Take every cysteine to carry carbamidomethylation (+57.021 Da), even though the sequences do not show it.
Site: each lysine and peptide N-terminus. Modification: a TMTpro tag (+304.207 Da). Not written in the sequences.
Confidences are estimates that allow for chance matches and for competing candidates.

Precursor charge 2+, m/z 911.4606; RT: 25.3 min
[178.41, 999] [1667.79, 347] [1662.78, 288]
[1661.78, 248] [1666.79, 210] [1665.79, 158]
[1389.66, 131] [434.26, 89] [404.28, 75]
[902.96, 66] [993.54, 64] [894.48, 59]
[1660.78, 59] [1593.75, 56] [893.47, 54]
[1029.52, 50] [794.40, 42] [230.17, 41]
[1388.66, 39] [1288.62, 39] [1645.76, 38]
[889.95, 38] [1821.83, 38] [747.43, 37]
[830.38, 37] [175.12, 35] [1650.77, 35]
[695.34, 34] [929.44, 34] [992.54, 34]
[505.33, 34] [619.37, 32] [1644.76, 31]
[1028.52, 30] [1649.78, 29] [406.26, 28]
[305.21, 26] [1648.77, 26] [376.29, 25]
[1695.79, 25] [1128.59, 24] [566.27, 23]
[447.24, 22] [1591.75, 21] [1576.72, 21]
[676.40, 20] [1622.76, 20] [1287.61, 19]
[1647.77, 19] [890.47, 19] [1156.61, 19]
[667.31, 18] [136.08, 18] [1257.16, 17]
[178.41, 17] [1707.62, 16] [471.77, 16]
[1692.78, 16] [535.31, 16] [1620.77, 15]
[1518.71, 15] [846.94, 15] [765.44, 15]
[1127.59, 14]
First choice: ETCVVVYTGYGNR (firm)
Mods: only the fixed ones
Chemical formula: C73[13C]7H125N19[15N]2O25S
Precursor error: +0.8 ppm
Explained intensity: 17%
Cleavages seen: 9 of 12
Protein match: Survival motor neuron protein (SMN1, Q16637)
Location: 121-133
Order not fixed by the main ion series: G9-N12
Ion assignments: {"immonium Y": 136.08, "y1+": 175.12, "whole tag": 305.21, "a1+": 406.26, "b1+": 434.26, "b2+": 535.31, "y5+": 566.27, "y6+": 667.31, "b3+": 695.34, "b4+": 794.40, "y7+": 830.38, "b5+": 893.47, "b5+ isotope": 894.48, "p-NH3++": 902.96, "y8+": 929.44, "b6+": 992.54, "y9+": 1028.52, "y10+": 1127.59, "y11+": 1287.61, "y12+": 1388.66}

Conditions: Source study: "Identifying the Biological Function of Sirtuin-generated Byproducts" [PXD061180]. The sample was prepared from Homo sapiens. Conditions of this sample: strain: HCT116; material: cell lysate; extract: soluble fraction after 48-58 °C heat gradient; multiplexed treatments: water control, O-acetyl-ADP-ribose, ADP-ribose, nicotinamide, NAD, AMP (1 mM each). Digestion was done with trypsin. Acquired on Orbitrap Fusion Lumos with HCD.